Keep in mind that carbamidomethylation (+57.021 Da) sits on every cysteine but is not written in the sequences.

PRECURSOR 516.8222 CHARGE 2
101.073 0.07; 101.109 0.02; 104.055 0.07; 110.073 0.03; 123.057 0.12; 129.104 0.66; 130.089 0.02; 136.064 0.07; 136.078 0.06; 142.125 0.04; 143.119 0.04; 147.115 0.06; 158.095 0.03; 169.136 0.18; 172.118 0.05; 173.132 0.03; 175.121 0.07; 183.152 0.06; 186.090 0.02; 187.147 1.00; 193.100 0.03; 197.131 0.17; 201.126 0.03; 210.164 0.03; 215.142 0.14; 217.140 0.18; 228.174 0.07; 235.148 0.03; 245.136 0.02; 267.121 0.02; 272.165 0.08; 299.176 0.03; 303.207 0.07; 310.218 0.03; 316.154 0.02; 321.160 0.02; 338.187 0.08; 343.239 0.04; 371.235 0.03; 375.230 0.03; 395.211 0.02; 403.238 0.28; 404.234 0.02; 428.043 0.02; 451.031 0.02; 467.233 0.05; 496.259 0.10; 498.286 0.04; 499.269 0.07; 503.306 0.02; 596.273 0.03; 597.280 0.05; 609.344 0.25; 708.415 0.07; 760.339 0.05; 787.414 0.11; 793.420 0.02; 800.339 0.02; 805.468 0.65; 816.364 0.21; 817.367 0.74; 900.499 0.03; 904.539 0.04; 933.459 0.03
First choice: KVPVITYGR
Certainty: high
Mods: none
Calculated mass: 1031.6128 Da
Precursor mass error: +16.5 ppm
Cleavages seen: 7 of 8
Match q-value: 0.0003
From protein: Isopentenyl-diphosphate delta-isomerase (fni, A0A291KEN9)
Location: 331-339
Stretches of unproven order: Y7-G8
Ions assigned: 101.109 = a1 | 136.078 = imm. Y | 158.095 = y1-NH3 | 175.121 = y1 | 210.164 = b2-H2O | 228.174 = b2 | 310.218 = PVI internal | 395.211 = y3 | 403.238 = y7²⁺ | 496.259 = y4 | 609.344 = y5 | 708.415 = y6 | 805.468 = y7 | 904.539 = y8
Looks chimeric with: TIGYEEYR (2+, m/z 515.75): 215.142 = b2 | 272.165 = b3 | 338.187 = y2 | 467.233 = y3 | 596.273 = y4 | 816.364 = y6

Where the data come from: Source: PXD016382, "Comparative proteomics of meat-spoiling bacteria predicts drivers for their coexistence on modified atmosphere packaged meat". Experimental condition: material: bacterial cells; medium: meat simulation medium; time: exponential growth phase. Digestion: trypsin. Instrument: Q Exactive HF-X; fragmentation: HCD.